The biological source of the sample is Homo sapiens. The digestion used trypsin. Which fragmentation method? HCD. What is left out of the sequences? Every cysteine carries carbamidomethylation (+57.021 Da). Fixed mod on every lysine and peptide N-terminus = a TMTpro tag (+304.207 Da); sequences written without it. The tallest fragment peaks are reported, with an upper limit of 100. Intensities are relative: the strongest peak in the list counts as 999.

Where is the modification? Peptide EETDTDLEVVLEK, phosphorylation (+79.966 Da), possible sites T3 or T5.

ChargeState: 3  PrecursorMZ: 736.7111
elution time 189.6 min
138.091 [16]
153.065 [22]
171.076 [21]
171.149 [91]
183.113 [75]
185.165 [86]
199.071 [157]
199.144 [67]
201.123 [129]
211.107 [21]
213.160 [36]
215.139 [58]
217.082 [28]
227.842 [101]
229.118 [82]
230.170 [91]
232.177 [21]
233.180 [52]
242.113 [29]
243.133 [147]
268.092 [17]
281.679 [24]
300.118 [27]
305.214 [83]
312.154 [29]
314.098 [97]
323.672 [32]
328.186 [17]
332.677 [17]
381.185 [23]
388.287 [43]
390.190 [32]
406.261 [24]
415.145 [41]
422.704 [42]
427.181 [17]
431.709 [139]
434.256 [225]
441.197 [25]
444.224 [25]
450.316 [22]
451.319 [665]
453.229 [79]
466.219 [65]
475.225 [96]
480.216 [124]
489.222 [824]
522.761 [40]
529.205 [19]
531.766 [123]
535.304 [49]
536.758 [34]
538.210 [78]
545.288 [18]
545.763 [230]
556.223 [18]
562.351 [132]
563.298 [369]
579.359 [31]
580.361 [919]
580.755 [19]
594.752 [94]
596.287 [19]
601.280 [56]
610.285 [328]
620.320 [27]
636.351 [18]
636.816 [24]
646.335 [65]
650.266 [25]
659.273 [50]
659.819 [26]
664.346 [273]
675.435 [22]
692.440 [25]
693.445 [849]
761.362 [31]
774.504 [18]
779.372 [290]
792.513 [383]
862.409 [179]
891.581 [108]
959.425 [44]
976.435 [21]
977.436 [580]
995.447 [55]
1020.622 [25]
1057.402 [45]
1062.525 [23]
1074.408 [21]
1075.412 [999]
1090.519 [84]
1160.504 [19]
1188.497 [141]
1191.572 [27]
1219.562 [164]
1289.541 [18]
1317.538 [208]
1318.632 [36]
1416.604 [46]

The observation of b3 at 664.346 and b4 at 779.372 is consistent with T5 and inconsistent with T3. It sits on T5: EETDT[Phospho]DLEVVLEK.

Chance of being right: 99%
Fragment matches: 171.149 = internal VV-28, 185.165 = internal VL-28, 199.071 = internal TD-18, 199.144 = internal VV, 201.123 = internal DL-28, 213.160 = internal VL, 215.139 = internal LE-28, 217.082 = internal TD, 229.118 = internal DL, 243.133 = internal LE, 281.679 = y2-18(2+), 305.214 = whole tag, 328.186 = internal EVV, 406.261 = a1, 434.256 = b1, 451.319 = y1, 535.304 = a2, 545.288 = b2-18, 562.351 = y2-18, 563.298 = b2, 580.361 = y2, 636.351 = a3, 646.335 = b3-18, 664.346 = b3, 675.435 = y3-18, 693.445 = y3, 761.362 = b4-18, 774.504 = y4-18, 779.372 = b4, 792.513 = y4, 862.409 = b5-98, 891.581 = y5, 977.436 = b6-98, 1020.622 = y6, 1057.402 = b6-18, 1075.412 = b6, 1090.519 = b7-98, 1160.504 = a7, 1188.497 = b7, 1219.562 = b8-98, 1289.541 = a8, 1317.538 = b8, 1318.632 = b9-98, 1416.604 = b9